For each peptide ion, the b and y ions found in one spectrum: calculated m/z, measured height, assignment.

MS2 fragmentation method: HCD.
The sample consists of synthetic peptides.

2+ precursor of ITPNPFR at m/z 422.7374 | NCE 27
175.119   3.7 = y1; 215.139   20.9 = b2; 267.145   1.1 = y4++; 315.672   65.1 = y5++
322.187   0.9 = y2; 366.195   6.1 = y6++; 419.240   41.9 = y3; 533.283   13.7 = y4
630.336   100.0 = y5; 731.383   4.8 = y6

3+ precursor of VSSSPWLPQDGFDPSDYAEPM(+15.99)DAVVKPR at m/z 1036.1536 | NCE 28
187.108   5.8 = b2; 272.172   14.1 = y2; 361.172   3.9 = b4; 400.267   6.1 = y3
499.335   2.6 = y4; 514.781   20.5 = y9++; 644.304   5.3 = b6; 669.441   6.6 = y6
696.353   4.2 = y12++; 757.388   15.1 = b7; 845.909   10.0 = y15++; 854.441   2.8 = b8
903.422   3.3 = y16++; 1005.467   7.7 = y18++; 1028.556   20.9 = y9; 1062.981   5.2 = y19++
1157.598   3.6 = y10; 1175.536   100.0 = y21++; 1228.635   3.8 = y11; 1232.078   9.7 = y22++
1373.645   9.2 = y24++; 1391.699   5.1 = y12; 1690.811   8.3 = y15

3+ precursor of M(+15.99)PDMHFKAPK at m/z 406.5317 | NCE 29
147.113   84.4 = y1; 244.166   100.0 = y2; 295.687   19.6 = y5++; 315.203   59.0 = y3
364.216   21.4 = y6++; 429.736   33.9 = y7++; 443.298   28.1 = y4; 487.250   33.7 = y8++
535.776   61.6 = y9++; 590.366   49.7 = y5; 727.425   10.3 = y6

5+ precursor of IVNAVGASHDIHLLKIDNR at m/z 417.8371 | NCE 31
175.119   11.8 = y1; 213.160   27.1 = b2; 289.162   98.1 = y2; 323.188   10.3 = y5++
327.203   26.6 = b3; 336.870   3.6 = y8+++; 374.565   11.4 = y9+++; 379.730   8.9 = y6++
398.240   14.9 = b4; 404.189   18.1 = y3; 436.272   13.2 = y7++; 443.242   2.6 = b13+++
458.593   17.6 = y11+++; 487.604   29.1 = y12+++; 504.801   16.2 = y8++; 511.283   13.1 = y13+++
517.273   46.0 = y4; 530.290   100.0 = y14+++; 561.343   14.7 = y9++; 563.313   24.0 = y15+++
586.992   4.2 = y16+++; 618.857   20.9 = y10++; 645.368   56.1 = y5; 687.386   19.9 = y11++
730.902   19.3 = y12++; 758.452   42.4 = y6; 766.421   5.9 = y13++; 794.931   38.3 = y14++
844.466   7.6 = y15++; 871.536   17.2 = y7; 1008.595   11.7 = y8; 1121.679   5.2 = y9

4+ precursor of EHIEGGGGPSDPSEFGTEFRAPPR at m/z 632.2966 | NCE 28
175.119   1.7 = y1; 267.109   6.1 = b2; 340.654   1.2 = b7++; 369.164   1.6 = b8++
369.224   1.5 = y3; 372.219   3.8 = y6++; 380.193   5.9 = b3; 417.691   1.3 = b9++
440.262   1.1 = y4; 461.207   2.0 = b10++; 487.264   0.7 = y8++; 497.584   35.1 = y13+++
509.235   4.3 = b4; 515.775   9.5 = y9++; 518.720   1.5 = b11++; 535.927   1.5 = y14+++
566.257   1.5 = b5; 567.247   0.9 = b12++; 589.309   18.0 = y10++; 597.288   6.4 = y16+++
616.295   0.7 = y17+++; 623.278   4.8 = b6; 653.831   15.0 = y11++; 680.300   6.0 = b7
697.347   27.5 = y12++; 737.321   33.4 = b8; 743.431   2.3 = y6; 745.873   100.0 = y13++
752.338   0.6 = b22+++; 803.386   10.5 = y14++; 846.902   9.0 = y15++; 895.429   2.0 = y16++
921.406   2.1 = b10; 1036.433   11.0 = b11

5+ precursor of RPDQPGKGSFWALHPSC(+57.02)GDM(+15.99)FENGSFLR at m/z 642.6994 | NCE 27
175.119   11.8 = y1; 218.139   2.7 = y3++; 249.127   3.6 = b4++; 254.161   3.5 = b2
288.203   5.2 = y2; 347.188   2.7 = y6++; 369.188   6.3 = b3; 390.212   1.3 = b7++
419.544   1.6 = b11+++; 435.271   11.7 = y3; 443.223   1.6 = b12+++; 462.238   2.2 = b9++
485.243   3.4 = y8++; 497.247   7.7 = b4; 522.303   12.0 = y4; 526.604   8.5 = b14+++
535.773   4.1 = b10++; 579.325   38.1 = y5; 587.966   4.1 = b16+++; 628.812   6.9 = b11++
641.309   8.3 = b17+++; 651.321   5.5 = b6; 660.316   12.9 = b18+++; 664.331   5.2 = b12++
693.368   80.5 = y6; 698.659   100.0 = b19+++; 720.873   9.7 = b13++; 747.670   68.9 = b20+++
789.402   18.9 = b14++; 796.693   5.0 = b21+++; 822.410   18.8 = y7; 969.479   7.5 = y8
1047.484   4.6 = b19++; 1121.002   4.2 = b20++

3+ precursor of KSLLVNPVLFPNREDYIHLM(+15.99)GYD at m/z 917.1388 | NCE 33
216.134   38.8 = b2; 297.108   28.3 = y2; 329.218   47.4 = b3; 442.302   55.4 = b4
501.165   39.6 = y4; 541.371   84.4 = b5; 614.249   42.5 = y5; 655.414   51.6 = b6
751.308   78.2 = y6; 943.512   31.8 = b16++; 964.619   32.3 = b9; 1000.054   100.0 = b17++
1048.001   43.5 = y17++; 1068.584   47.9 = b18++; 1105.023   46.0 = y18++; 1154.557   35.0 = y19++

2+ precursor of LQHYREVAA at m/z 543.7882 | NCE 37
161.092   13.0 = y2; 242.150   14.9 = b2; 260.160   0.5 = y3; 379.209   13.3 = b3
389.203   0.4 = y4; 414.212   28.0 = b6++; 423.217   44.4 = y7++; 463.746   7.5 = b7++
487.246   0.8 = y8++; 499.264   2.6 = b8++; 542.272   0.9 = b4; 545.304   16.8 = y5
698.373   1.4 = b5; 708.367   60.8 = y6; 827.416   13.0 = b6; 845.426   100.0 = y7
926.484   3.5 = b7; 973.485   8.1 = y8; 997.521   1.1 = b8

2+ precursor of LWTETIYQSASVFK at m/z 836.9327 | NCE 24
147.113   7.3 = y1; 294.181   19.6 = y2; 300.171   77.6 = b2; 393.250   5.9 = y3
401.218   18.1 = b3; 465.240   0.5 = y8++; 480.282   15.4 = y4; 530.261   7.0 = b4
551.319   9.8 = y5; 572.306   1.4 = y10++; 631.309   12.6 = b5; 636.827   0.4 = y11++
638.351   27.1 = y6; 687.351   4.8 = y12++; 744.393   9.5 = b6; 766.409   27.7 = y7
780.391   8.0 = y13++; 907.456   3.3 = b7; 929.473   100.0 = y8; 1035.515   1.9 = b8
1042.557   34.6 = y9; 1122.547   1.3 = b9; 1143.604   44.2 = y10; 1193.584   0.8 = b10
1272.647   29.5 = y11; 1373.695   91.5 = y12; 1379.684   0.4 = b12; 1526.753   0.9 = b13
1559.774   1.2 = y13

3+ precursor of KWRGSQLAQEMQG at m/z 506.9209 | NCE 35
204.098   28.2 = y2; 308.172   1.2 = b5++; 335.138   2.4 = y3; 372.201   8.6 = b6++
428.743   27.4 = b7++; 464.262   53.5 = b8++; 471.283   2.7 = b3; 528.291   73.7 = b9++
592.812   100.0 = b10++; 615.336   2.6 = b5; 658.332   9.9 = b11++; 743.395   6.6 = b6
856.479   8.4 = b7; 927.516   13.8 = b8; 1055.574   3.1 = b9; 1184.617   3.1 = b10

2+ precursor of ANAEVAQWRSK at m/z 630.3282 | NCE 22
147.113   6.5 = y1; 186.087   28.7 = b2; 234.145   18.6 = y2; 257.124   19.3 = b3
386.167   43.3 = b4; 390.246   22.7 = y3; 437.748   3.8 = y7++; 485.235   33.8 = b5
502.270   22.0 = y8++; 537.788   62.0 = y9++; 556.273   12.5 = b6; 557.275   3.9 = b10++
576.325   50.1 = y4; 594.810   15.8 = y10++; 684.331   11.6 = b7; 704.384   30.8 = y5
775.421   100.0 = y6; 870.410   3.6 = b8; 874.489   60.1 = y7; 1003.532   24.0 = y8
1026.512   15.3 = b9; 1074.569   24.7 = y9; 1113.544   6.5 = b10

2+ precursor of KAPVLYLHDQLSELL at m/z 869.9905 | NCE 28
132.102   3.6 = y1; 200.139   14.5 = b2; 245.186   18.5 = y2; 374.229   1.9 = y3
396.261   5.7 = b4; 461.261   3.3 = y4; 509.345   9.9 = b5; 519.293   2.6 = b9++
574.345   1.6 = y5; 583.322   16.9 = b10++; 639.864   29.4 = b11++; 672.408   9.0 = b6
683.380   20.6 = b12++; 702.403   1.4 = y6; 747.901   100.0 = b13++; 770.424   9.4 = y13++
785.492   10.3 = b7; 804.443   80.0 = b14++; 922.551   6.7 = b8; 954.489   9.6 = y8
1037.578   5.5 = b9; 1067.573   6.4 = y9; 1165.636   4.0 = b10; 1230.636   5.6 = y10
1278.720   8.8 = b11; 1343.721   3.1 = y11; 1365.753   2.4 = b12; 1494.795   2.3 = b13
1539.842   3.3 = y13

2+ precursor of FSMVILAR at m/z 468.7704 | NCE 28
175.119   7.9 = y1; 235.108   36.5 = b2; 236.666   1.0 = y4++; 246.156   7.9 = y2
286.200   1.2 = y5++; 351.720   4.0 = y6++; 359.240   28.5 = y3; 366.148   12.7 = b3
395.236   0.4 = y7++; 465.217   6.1 = b4; 472.324   100.0 = y4; 571.393   84.9 = y5
702.433   97.2 = y6; 789.465   64.5 = y7